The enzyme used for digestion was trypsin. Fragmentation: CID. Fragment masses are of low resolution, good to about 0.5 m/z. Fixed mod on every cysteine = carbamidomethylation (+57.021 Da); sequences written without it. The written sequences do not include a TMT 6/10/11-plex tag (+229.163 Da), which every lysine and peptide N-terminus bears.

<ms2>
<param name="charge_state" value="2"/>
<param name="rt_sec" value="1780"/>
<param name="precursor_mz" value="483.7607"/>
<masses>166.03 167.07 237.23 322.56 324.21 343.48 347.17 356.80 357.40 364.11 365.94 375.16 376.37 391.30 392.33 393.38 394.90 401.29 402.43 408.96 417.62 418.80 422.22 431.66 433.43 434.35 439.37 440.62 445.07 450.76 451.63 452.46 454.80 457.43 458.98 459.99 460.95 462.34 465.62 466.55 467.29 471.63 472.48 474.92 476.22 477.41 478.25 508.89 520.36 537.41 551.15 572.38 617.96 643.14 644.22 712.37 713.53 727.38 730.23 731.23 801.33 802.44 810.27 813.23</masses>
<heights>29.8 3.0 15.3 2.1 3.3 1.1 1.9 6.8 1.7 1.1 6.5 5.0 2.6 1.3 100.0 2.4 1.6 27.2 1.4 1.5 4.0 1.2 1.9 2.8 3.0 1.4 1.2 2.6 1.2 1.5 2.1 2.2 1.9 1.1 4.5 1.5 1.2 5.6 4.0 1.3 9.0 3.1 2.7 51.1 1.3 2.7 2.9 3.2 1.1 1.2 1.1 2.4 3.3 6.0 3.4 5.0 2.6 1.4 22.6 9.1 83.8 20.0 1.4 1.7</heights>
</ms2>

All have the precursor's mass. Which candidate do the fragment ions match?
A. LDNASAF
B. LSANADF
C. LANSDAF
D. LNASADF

The peptide is LDNASAF (A).

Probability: 99%
Peaks accounted for: b6 (801.33), prec-H2O++ (474.92), y1 (166.03), b5 (730.23), b6 iso1 (802.44), y2 (237.23), b5 iso1 (731.23), b4 (643.14), b5-H2O (712.37), y3 (324.21), b5-H2O iso1 (713.53), b3 (572.38)